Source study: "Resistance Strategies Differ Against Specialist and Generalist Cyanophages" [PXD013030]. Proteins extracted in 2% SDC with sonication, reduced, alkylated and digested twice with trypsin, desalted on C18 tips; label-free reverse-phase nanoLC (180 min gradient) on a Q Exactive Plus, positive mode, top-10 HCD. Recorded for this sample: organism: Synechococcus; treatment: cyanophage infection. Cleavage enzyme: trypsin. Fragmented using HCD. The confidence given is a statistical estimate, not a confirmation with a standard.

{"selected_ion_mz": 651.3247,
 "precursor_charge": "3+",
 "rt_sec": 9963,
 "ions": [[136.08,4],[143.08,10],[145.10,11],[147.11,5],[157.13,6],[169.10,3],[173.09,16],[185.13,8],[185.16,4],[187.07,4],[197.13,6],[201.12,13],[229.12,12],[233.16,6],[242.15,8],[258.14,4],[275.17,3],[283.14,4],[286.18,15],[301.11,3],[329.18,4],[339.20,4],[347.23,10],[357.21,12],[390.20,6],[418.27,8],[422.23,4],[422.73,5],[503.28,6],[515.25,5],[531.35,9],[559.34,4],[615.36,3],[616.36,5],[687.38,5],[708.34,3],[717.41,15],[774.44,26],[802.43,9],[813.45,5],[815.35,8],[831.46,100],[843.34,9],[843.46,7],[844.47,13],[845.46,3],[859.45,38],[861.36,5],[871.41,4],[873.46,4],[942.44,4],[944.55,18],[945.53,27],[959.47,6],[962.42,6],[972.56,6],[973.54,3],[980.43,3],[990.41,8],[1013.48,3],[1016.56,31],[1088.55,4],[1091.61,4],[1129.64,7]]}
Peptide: AAVSADSS(fo)GSFIGGGELASLK (0.30); AAVSADS(fo)SGSFIGGGELASLK (0.30); AAVSADSSGS(fo)FIGGGELASLK (0.30)
Ions assigned for the leading candidate: y9 831.46, y8 774.44, y10 944.55, y7 717.41, y4-NH3²⁺ 201.12, y3 347.23, b2 143.08, b10-H2O 843.34, y5 531.35, y4 418.27, internal-LA 185.13, b11-H2O 990.41, b3 242.15, internal-LA-CO 157.13, y1 147.11, b6 515.25, b10 861.36, y9-H2O 813.45, b4 329.18, internal-AVS 258.14, internal-AD 187.07, y11 1091.61, internal-GGGE 301.11